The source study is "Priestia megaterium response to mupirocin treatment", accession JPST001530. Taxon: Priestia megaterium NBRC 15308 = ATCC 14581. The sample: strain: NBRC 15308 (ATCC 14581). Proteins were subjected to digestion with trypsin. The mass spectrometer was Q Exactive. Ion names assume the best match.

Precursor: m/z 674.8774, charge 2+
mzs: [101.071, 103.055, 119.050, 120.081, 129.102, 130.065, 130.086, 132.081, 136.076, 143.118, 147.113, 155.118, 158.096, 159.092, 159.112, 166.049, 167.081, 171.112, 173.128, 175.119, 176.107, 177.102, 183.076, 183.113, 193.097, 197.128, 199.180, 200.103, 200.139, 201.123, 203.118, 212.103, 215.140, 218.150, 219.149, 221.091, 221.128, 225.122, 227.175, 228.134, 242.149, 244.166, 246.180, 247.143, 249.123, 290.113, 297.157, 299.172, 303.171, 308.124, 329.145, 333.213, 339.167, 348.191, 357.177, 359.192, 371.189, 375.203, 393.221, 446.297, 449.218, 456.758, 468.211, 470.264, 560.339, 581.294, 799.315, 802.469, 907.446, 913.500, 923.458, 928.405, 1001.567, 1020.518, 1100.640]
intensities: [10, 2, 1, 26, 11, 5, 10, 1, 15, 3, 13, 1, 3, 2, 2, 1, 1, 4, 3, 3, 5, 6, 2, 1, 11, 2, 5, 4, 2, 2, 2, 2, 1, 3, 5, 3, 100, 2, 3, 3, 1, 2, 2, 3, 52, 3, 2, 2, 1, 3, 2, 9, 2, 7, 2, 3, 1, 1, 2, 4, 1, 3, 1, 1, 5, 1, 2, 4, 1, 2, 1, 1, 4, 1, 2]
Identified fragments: y1 +K at 147.113, y2 +V at 246.180, y3 +S at 333.213, y4 +I at 446.297, y5 +N at 560.339, y7 +EL at 802.469, y9 +AQ at 1001.567, y10 +V at 1100.640, b2 +TF at 249.123, b3 +V at 348.191, y1-18 at 129.102, y1-17 at 130.086, y7-17^2 at 393.221, y8-17 at 913.500, y8-18^2 at 456.758, a2 at 221.128, internal-VA-28 at 143.118, internal-VA at 171.112, internal-IS-28 at 173.128, internal-IS-18 at 183.113, internal-AQ at 200.103, internal-LN-28 at 200.139, internal-IS at 201.123, internal-FV-28 at 219.149, internal-LN at 228.134, internal-FV at 247.143, internal-VAQ at 299.172, internal-AQE at 329.145, internal-ELN-18 at 339.167, internal-ELN at 357.177, internal-QEL at 371.189, internal-ELNI at 470.264, immonium Q at 101.071, immonium F at 120.081
Top hit: TFVAQELNISVK
Estimated probability: 0.70
Could also be: TFVAQELNLSVK (0.30)
Leucine and isoleucine cannot be told apart here.
Measured neutral mass: 1347.740 Da